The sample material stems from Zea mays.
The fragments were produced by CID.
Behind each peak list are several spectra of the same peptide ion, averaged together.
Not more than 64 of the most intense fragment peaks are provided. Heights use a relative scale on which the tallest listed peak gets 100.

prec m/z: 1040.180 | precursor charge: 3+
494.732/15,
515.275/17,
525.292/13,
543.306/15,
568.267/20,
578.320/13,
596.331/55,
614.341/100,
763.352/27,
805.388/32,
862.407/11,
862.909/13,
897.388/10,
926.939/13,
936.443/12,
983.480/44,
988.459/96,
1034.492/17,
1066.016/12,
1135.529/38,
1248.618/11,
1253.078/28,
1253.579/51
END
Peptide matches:
- VAVATTAPPSEEELNPYTIFPQPEENFK [90%]
Mods: none; Molecular formula: C142H212N32O47; Bonds covered: 8 of 27; Order not shown by the fragments: V1-T6, P8-L14, P16-T18, P21-Q22, P23-K28
Marked peaks:
763.35	y6+
988.46	y8+
494.73	y8++
1135.53	y9+
568.27	y9++
1248.62	y10+
805.39	y13++
862.41	y14++
1253.08	y21++
543.31	b6+
614.34	b7+
525.29	b6-H2O+
596.33	b7-H2O+
1034.49	precursor-NH3+++
862.91	y14++ 13C
1253.58	y21++ 13C